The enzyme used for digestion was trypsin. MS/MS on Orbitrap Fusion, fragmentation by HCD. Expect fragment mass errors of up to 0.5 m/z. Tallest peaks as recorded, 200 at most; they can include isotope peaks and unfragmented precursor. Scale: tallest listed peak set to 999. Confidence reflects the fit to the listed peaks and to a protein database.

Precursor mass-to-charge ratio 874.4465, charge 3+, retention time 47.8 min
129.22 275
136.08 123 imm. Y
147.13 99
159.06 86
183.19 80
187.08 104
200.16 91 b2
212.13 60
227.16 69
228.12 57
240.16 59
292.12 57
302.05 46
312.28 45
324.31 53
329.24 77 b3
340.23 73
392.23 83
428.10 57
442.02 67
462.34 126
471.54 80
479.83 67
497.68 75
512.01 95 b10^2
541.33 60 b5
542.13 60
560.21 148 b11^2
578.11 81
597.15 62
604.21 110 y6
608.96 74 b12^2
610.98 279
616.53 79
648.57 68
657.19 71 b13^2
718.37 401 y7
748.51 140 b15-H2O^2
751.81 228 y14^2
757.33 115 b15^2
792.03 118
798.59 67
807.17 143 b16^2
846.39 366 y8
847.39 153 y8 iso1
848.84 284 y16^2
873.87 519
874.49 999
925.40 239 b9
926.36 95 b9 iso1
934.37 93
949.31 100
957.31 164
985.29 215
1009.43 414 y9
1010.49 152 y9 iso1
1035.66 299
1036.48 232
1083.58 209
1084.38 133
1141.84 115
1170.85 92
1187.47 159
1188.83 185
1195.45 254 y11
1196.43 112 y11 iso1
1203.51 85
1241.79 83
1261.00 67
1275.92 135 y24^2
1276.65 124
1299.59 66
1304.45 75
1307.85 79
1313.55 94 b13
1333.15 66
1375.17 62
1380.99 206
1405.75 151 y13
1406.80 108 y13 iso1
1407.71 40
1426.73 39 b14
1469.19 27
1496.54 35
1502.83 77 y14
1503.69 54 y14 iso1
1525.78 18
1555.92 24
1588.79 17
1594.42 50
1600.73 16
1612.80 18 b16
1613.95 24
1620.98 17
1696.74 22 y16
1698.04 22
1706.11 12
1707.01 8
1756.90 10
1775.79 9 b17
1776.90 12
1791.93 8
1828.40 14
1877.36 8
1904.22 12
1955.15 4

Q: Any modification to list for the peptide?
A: Nope.

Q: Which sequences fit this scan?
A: AKEPDTGPEPPPPLSVYQNGTATVR
ID confidence: 99%

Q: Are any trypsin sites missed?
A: It contains 1, located after K2.

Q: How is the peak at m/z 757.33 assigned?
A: At m/z 757.33 the ion is b15^2, which denotes the first 15 residues (AKEPDTGPEPPPPLS), charge 2+.